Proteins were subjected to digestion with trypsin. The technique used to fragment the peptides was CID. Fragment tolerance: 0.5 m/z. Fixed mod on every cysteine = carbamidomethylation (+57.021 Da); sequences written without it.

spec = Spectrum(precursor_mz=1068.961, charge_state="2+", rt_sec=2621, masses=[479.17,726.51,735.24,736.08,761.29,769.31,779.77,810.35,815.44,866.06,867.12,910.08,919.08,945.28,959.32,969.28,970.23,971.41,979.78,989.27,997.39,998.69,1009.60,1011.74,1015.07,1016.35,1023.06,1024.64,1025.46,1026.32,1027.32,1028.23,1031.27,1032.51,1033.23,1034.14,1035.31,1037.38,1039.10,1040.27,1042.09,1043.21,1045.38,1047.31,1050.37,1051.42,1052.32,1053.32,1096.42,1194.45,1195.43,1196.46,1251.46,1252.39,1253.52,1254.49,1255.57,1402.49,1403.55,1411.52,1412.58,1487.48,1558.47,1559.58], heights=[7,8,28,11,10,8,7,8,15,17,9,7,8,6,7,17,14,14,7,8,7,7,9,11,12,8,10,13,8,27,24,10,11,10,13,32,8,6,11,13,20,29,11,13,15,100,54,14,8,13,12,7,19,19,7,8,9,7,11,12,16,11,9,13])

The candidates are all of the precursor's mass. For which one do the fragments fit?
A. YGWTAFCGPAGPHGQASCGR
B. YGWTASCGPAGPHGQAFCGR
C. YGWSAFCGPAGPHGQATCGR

Best fit: A
The matched b and y ions number 15 for A, 8 for B and 5 for C.

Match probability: 99%
Marked peaks: y4 at 479.17 | y7 at 735.24 | y9 at 969.28 | y10 at 1026.32 | y12 at 1194.45 | y13 at 1251.46 | y14 at 1411.52 | y15 at 1558.47 | y15^2+ at 779.77 | y16^2+ at 815.44 | y17^2+ at 866.06 | y18^2+ at 959.32 | b9 at 1040.27 | b13 at 1402.49 | a15 at 1559.58 | y7 M+1 at 736.08 | y12 M+1 at 1195.43